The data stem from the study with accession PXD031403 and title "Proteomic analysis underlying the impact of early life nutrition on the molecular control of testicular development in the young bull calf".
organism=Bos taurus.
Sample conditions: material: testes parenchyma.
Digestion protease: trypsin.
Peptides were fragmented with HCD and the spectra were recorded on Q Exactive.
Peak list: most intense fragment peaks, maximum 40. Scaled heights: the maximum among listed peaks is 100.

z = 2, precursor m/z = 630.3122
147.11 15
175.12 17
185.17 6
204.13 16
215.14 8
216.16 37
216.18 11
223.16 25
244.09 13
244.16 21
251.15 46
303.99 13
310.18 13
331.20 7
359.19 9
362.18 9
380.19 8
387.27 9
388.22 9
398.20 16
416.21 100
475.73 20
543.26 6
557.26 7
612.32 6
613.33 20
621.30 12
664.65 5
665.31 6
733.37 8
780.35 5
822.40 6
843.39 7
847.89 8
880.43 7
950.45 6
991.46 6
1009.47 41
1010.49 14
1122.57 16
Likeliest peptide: HLEFSHAQYK
Chance of being right: 99%
Mods: none; Chemical formula: C58H82N16O16; Calculated monoisotopic mass: 1258.6095 Da; Precursor error: +0.3 ppm; Backbone bonds with an ion: 7 of 9; Species: Bos taurus; Neutral mass: 1258.610 Da; Order not fixed by the main ion series: S5-A7
Fragment assignments: y1 at 147.11, a2 at 223.16, b2 at 251.15, y2 at 310.18, b3-H2O at 362.18, b3 at 380.19, b8++ at 475.73, b9++ at 557.26, y6 at 733.37, b7 at 822.40, y7 at 880.43, b8 at 950.45, y8-H2O at 991.46, y8 at 1009.47, y9 at 1122.57